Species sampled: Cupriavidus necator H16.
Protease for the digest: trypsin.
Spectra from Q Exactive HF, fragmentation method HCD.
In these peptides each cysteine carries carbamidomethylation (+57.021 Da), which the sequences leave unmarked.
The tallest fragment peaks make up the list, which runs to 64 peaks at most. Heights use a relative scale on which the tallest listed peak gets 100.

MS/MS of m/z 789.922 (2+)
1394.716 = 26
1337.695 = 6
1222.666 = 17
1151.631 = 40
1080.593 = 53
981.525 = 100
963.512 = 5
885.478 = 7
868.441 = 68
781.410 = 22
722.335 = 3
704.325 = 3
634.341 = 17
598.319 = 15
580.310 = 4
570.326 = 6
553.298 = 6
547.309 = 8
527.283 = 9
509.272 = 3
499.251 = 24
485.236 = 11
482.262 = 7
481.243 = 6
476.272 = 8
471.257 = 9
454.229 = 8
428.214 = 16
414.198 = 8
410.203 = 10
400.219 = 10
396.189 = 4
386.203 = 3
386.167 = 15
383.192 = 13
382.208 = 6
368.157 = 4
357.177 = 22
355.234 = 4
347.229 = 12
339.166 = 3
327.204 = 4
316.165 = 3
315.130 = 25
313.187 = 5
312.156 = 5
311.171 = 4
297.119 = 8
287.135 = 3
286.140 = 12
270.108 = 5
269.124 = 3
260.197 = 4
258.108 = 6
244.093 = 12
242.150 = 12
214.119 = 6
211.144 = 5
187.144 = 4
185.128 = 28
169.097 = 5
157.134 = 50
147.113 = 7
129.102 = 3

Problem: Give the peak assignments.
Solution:
| m/z | ion |
|---|---|
| 129.10 | y1-H2O+ |
| 147.11 | y1+ |
| 157.13 | a2+ |
| 185.13 | b2+ |
| 242.15 | b3+ |
| 244.09 | internal-GDA |
| 258.11 | internal-DAA |
| 260.20 | y2+ |
| 286.14 | internal-LGD |
| 315.13 | internal-GDAA |
| 339.17 | b4-H2O+ |
| 347.23 | y3+ |
| 355.23 | internal-AAVL |
| 357.18 | b4+ |
| 400.22 | a5+ |
| 410.20 | b5-H2O+ |
| 428.21 | b5+ |
| 471.26 | a6+ |
| 476.27 | y4+ |
| 481.24 | b6-H2O+ |
| 482.26 | y9-H2O++ |
| 499.25 | b6+ |
| 547.31 | y5+ |
| 570.33 | a7+ |
| 580.31 | b7-H2O+ |
| 598.32 | b7+ |
| 634.34 | y6+ |
| 781.41 | y7+ |
| 868.44 | y8+ |
| 963.51 | y9-H2O+ |
| 981.53 | y9+ |
| 1080.59 | y10+ |
| 1151.63 | y11+ |
| 1222.67 | y12+ |
| 1337.70 | y13+ |
| 1394.72 | y14+ |

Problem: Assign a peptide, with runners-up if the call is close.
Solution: ALGDAAVLSFSAESIK
ID confidence: secure, 99%

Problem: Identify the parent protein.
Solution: Cyclic nucleotide-binding domain-containing protein (hoxI, Q79IN9), residues 105 to 120.